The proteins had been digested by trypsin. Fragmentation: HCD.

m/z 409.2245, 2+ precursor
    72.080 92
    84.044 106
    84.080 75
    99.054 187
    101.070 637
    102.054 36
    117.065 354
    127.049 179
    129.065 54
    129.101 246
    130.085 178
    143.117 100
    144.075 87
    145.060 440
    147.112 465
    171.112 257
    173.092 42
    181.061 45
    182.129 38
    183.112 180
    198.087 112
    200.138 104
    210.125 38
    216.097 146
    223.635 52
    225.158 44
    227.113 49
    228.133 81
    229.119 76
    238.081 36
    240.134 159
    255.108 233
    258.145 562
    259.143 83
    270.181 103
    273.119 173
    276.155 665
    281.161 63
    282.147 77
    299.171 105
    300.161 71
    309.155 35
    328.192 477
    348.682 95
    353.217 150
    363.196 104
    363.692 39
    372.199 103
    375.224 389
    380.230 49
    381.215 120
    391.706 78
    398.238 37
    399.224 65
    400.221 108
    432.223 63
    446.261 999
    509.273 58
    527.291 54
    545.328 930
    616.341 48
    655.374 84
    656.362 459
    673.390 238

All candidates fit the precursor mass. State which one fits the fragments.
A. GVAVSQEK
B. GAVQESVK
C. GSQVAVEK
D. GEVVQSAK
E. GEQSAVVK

C fits best. A count of matched b and y ions gives 3 for A, 3 for B, 9 for C, 1 for D and 1 for E.

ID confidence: very high, 99%
Peaks accounted for:
  446.261 y_4
  545.328 y_5
  276.155 y_2
  101.070 imm. Q
  258.145 y_2-H2O
  328.192 y_6-H2O++
  147.112 y_1
  656.362 y_6-NH3
  145.060 b_2
  375.224 y_3
  117.065 a_2
  171.112 int VA
  129.101 y_1-H2O
  673.390 y_6
  255.108 b_3-H2O
  127.049 b_2-H2O
  130.085 y_1-NH3
  273.119 b_3
  216.097 int SQ
  198.087 int SQ-H2O
  400.221 precursor-H2O++
  84.044 imm. E-H2O
  299.171 int QVA
  200.138 int QV-CO
  372.199 y_7-NH3++
  270.181 int VAV
  143.117 int VA-CO
  72.080 imm. V
  655.374 y_6-H2O
  228.133 int QV
  229.119 int VE
  84.080 imm. K-NH3
  399.224 int VAVE
  223.635 y_4++
  398.238 int QVAV
  102.054 imm. E